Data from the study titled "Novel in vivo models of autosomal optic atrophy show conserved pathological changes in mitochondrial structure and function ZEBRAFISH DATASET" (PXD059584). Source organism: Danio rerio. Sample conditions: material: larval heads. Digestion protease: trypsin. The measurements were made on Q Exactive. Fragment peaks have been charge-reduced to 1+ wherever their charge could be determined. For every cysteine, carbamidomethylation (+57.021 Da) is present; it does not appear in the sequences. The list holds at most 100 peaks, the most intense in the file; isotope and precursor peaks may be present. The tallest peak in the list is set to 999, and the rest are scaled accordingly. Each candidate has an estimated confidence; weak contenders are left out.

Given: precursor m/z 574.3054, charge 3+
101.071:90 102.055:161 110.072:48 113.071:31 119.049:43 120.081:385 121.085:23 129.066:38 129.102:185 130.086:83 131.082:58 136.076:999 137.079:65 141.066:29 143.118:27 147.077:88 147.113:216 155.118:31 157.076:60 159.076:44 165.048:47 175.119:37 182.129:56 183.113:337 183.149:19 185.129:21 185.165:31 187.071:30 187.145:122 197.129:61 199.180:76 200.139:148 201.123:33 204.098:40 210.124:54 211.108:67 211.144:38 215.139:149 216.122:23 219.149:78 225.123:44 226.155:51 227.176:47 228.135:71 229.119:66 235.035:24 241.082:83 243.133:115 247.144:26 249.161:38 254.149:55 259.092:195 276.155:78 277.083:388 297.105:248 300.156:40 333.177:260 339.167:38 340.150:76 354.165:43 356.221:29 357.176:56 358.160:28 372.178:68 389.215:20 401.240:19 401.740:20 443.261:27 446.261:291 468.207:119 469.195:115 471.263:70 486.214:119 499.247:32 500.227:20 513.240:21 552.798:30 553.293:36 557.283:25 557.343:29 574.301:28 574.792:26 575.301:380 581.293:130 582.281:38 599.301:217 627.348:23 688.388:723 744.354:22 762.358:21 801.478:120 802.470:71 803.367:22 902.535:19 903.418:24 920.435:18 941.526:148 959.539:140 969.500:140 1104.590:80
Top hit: QVEELYGTLLELGEK
Est. probability: 99%
PTMs: none
Elemental formula: C77H125N17O27
Calculated mass: 1719.8931 Da
Cleavages seen: 11 of 14
Organism: Danio rerio
Peaks accounted for: 101.071 (a1); 102.055 (immonium E); 129.102 (y1-H2O); 130.086 (y1-NH3); 131.082 (int. GT-CO); 136.076 (immonium Y); 137.079 (immonium Y 13C); 141.066 (int. GT-H2O); 147.113 (y1); 159.076 (int. GT); 187.071 (int. GE); 187.145 (int. TL-CO); 197.129 (int. TL-H2O); 199.180 (int. LL-CO); 200.139 (a2); 201.123 (int. VE-CO); 210.124 (b2-H2O); 211.108 (b2-NH3); 215.139 (int. TL); 225.123 (int. EL-H2O); 227.176 (int. LL); 228.135 (b2); 229.119 (int. VE); 241.082 (int. EE-H2O); 243.133 (int. EL); 259.092 (int. EE); 276.155 (y2); 300.156 (int. ELG); 333.177 (y3); 339.167 (b3-H2O); 340.150 (b3-NH3); 354.165 (int. EEL-H2O); 356.221 (int. LLE); 357.176 (b3); 358.160 (int. VEE); 372.178 (int. EEL); 401.240 (y7(2+)); 446.261 (y4); 468.207 (b4-H2O); 469.195 (b4-NH3); 471.263 (y9-H2O(2+)); 486.214 (b4); 552.798 (y10-H2O(2+)); 553.293 (y10-NH3(2+)); 574.301 (parent(3+)); 581.293 (b5-H2O); 582.281 (b5-NH3); 599.301 (b5); 688.388 (y6); 744.354 (b6-H2O); 762.358 (b6); 801.478 (y7); 903.418 (b8-NH3); 920.435 (b8); 941.526 (y9-H2O); 959.539 (y9); 1104.590 (y10-H2O)